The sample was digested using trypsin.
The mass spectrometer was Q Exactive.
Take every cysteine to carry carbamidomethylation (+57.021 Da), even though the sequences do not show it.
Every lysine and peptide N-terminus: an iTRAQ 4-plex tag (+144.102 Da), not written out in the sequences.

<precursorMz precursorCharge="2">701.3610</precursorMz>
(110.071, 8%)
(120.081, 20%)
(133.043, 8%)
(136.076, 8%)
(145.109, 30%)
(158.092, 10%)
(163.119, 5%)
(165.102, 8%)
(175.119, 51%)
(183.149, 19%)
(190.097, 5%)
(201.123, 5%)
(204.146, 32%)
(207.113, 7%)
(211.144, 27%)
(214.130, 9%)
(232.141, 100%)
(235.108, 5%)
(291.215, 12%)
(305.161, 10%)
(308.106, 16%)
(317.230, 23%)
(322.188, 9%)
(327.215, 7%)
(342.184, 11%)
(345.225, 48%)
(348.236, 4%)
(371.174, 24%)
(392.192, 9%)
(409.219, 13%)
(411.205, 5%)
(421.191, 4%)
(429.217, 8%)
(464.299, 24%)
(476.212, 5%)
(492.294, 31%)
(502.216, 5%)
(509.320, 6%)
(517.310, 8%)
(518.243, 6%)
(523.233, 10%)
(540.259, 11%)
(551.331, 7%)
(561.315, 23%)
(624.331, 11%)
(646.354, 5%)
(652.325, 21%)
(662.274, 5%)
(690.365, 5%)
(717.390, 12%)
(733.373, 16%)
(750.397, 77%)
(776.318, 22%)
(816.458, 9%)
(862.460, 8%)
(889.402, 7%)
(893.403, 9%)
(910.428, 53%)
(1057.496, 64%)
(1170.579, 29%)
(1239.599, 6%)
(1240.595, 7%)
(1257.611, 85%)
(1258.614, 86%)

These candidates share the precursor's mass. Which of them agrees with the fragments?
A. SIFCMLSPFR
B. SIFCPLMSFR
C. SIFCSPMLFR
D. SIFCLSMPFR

B = SIFCPLMSFR. Per candidate, the matched b and y ions number 10 for A, 13 for B, 10 for C and 10 for D.

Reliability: 99%
Annotation: 175.119 is y1 +R; 322.188 is y2 +F; 409.219 is y3 +S; 540.259 is y4 +M; 750.397 is y6 +PL; 910.428 is y7 +C; 1057.496 is y8 +F; 1170.579 is y9 +I; 232.141 is b1 +S; 345.225 is b2 +I; 492.294 is b3 +F; 652.325 is b4 +C; 862.460 is b6 +PL; 158.092 is y1-NH3; 305.161 is y2-NH3; 392.192 is y3-NH3; 523.233 is y4-NH3; 733.373 is y6-NH3; 893.403 is y7-NH3; 327.215 is b2-H2O; 204.146 is a1; 317.230 is a2; 464.299 is a3; 624.331 is a4; 183.149 is internal PL-CO; 207.113 is internal SF-CO; 211.144 is internal PL; 235.108 is internal SF; 308.106 is internal FC; 342.184 is internal PLM; 371.174 is internal CPL; 421.191 is internal IFC; 429.217 is internal PLMS; 502.216 is internal CPLM; 518.243 is internal IFCP; 120.081 is F immonium; 133.043 is C(cam) immonium; 145.109 is whole tag